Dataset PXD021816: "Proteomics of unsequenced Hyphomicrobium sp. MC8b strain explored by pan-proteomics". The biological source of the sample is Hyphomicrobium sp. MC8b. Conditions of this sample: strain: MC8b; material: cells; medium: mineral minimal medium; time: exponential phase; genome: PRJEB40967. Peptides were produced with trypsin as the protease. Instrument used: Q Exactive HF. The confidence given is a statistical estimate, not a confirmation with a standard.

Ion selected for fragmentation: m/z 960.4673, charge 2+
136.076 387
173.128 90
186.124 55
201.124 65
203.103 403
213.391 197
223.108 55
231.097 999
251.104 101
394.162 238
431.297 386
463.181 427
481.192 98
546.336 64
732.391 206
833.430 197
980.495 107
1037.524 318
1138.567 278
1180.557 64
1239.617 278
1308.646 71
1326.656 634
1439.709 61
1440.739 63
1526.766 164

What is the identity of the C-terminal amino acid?
That is lysine (K).

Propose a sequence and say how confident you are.
TEYSISTTGFTGEDGKVK
Match confidence: 0.99

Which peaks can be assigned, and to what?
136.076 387 Imm-Y
173.128 90 int. SI-CO
186.124 55 int. GK
201.124 65 int. SI
203.103 403 a2+
213.391 197 ?
223.108 55 int. YS-CO
231.097 999 b2+
251.104 101 int. YS
394.162 238 b3+
431.297 386 y4+
463.181 427 b4-H2O+
481.192 98 b4+
546.336 64 ?
732.391 206 y7+
833.430 197 y8+
980.495 107 y9+
1037.524 318 y10+
1138.567 278 y11+
1180.557 64 ?
1239.617 278 y12+
1308.646 71 y13-H2O+
1326.656 634 y13+
1439.709 61 y14+
1440.739 63 ?
1526.766 164 y15+

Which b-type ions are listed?
b2, b3 and b4.

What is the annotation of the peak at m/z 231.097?
The peak at m/z 231.097 is the ion b2+, which here means the first 2 residues (TE), charge 1+.